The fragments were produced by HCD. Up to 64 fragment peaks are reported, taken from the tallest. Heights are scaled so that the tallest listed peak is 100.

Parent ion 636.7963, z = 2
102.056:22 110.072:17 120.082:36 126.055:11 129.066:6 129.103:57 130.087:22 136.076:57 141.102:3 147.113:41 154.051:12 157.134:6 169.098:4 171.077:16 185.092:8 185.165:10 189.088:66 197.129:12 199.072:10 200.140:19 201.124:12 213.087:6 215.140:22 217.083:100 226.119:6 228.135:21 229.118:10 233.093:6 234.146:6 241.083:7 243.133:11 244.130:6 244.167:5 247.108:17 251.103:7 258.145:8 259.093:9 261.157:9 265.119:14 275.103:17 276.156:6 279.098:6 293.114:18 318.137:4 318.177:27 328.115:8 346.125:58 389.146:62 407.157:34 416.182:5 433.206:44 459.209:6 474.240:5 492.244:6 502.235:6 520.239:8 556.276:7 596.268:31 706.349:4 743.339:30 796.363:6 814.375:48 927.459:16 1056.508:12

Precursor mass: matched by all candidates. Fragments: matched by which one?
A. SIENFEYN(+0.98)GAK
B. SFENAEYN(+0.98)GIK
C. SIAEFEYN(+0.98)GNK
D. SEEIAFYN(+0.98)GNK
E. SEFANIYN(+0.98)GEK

SEEIAFYN(+0.98)GNK, option D.

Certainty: almost certain
Fragment annotation:
y1	147.113
y2	261.157
y3	318.177
y4	433.206
y5	596.268
y6	743.339
y7	814.375
y8	927.459
y9	1056.508
b2	217.083
b3	346.125
b4	459.209
y1-H2O	129.103
y1-NH3	130.087
y2-NH3	244.130
y4-NH3	416.182
y9-NH3++	520.239
b2-H2O	199.072
b3-H2O	328.115
a2	189.088
internal EI-CO	215.140
internal EE-H2O	241.083
internal EI	243.133
internal YN(+0.98)-CO	251.103
internal EE	259.093
internal YN(+0.98)	279.098
E immonium	102.056
F immonium	120.082
Y immonium	136.076